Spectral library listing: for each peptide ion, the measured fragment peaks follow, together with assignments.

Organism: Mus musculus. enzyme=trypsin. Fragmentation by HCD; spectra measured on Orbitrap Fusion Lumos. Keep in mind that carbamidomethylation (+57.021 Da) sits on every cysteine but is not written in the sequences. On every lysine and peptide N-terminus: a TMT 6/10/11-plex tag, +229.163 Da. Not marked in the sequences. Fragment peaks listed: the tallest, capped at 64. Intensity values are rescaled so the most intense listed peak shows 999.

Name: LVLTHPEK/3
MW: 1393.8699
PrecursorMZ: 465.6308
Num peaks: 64
167.093 20
173.150 21
175.119 22
176.160 17
178.200 48
178.206 25
186.153 13
199.108 79 internal-PE-CO
211.119 20 internal-TH-CO
218.150 11
227.103 34 internal-PE
230.170 311 cleaved tag
235.119 18 internal-HP
239.114 22 internal-TH
245.113 11
292.684 16 y(3)-H2O 2+
301.689 179 y(3) 2+
313.244 11
315.260 117 a(1)
343.254 349 b(1)
361.214 25 y(4)-H2O 2+
370.219 32 y(4) 2+
374.258 14
376.276 553 y(1)
383.263 21
388.256 16 b(5)-H2O 2+
397.261 17 b(5) 2+
414.328 81 a(2)
441.339 20
442.323 615 b(2)
444.245 22
447.256 24
448.253 20
456.338 14
457.342 20
487.308 70 y(2)-H2O
505.318 593 y(2)
515.303 28
527.412 68 a(3)
555.407 713 b(3)
556.367 12
570.426 14
572.434 14
584.361 28 y(3)-H2O
587.369 11
601.368 18
602.371 999 y(3)
612.428 188
612.465 48
619.380 12
628.459 106 a(4)
638.444 369 b(4)-H2O
655.468 12
656.454 586 b(4)
721.419 14 y(4)-H2O
731.513 11
739.430 17 y(4)
747.506 13
765.518 61 a(5)
772.491 25
773.491 43
775.501 37 b(5)-H2O
793.513 36 b(5)
840.477 13 y(5)
How sure: 99%

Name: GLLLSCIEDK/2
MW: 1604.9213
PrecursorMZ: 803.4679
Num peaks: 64
173.149 57
176.160 39
178.205 29
186.153 55
188.159 47
227.175 26 internal-LL
230.170 879 cleaved tag
248.070 32 internal-SC
259.197 80 a(1)
287.192 385 b(1)
313.244 30
361.154 37 internal-LSC
372.281 443 a(2)
376.276 969 y(1)
399.292 36
400.276 808 b(2)
469.370 25
485.365 243 a(3)
491.303 278 y(2)
512.376 30
513.360 999 b(3)
598.449 118 a(4)
602.335 31 y(3)-H2O
620.345 289 y(3)
626.444 604 b(4)
685.481 62 a(5)
695.465 57 b(5)-H2O
713.476 307 b(5)
730.503 35
733.429 184 y(4)
757.963 53
782.497 67
794.463 109 precursor-H2O 2+
794.955 29 precursor-NH3 2+
823.364 24
826.373 31
827.500 36
845.512 222 a(6)
855.496 102 b(6)-H2O
873.506 346 b(6)
876.433 27 y(5)-NH3
893.460 244 y(5)
895.581 53
958.595 82 a(7)
962.481 52 y(6)-H2O
980.492 610 y(6)
986.590 163 b(7)
1075.561 30 y(7)-H2O
1087.638 30 a(8)
1093.575 390 y(7)
1115.633 193 b(8)
1206.659 201 y(8)
1230.660 424 b(9)
1247.685 26
1248.671 113
1319.744 64 y(9)
1376.765 148
1430.783 48
1432.801 39
1433.791 81
1447.802 173
1448.801 341
1450.812 298
1451.809 441
How sure: 99%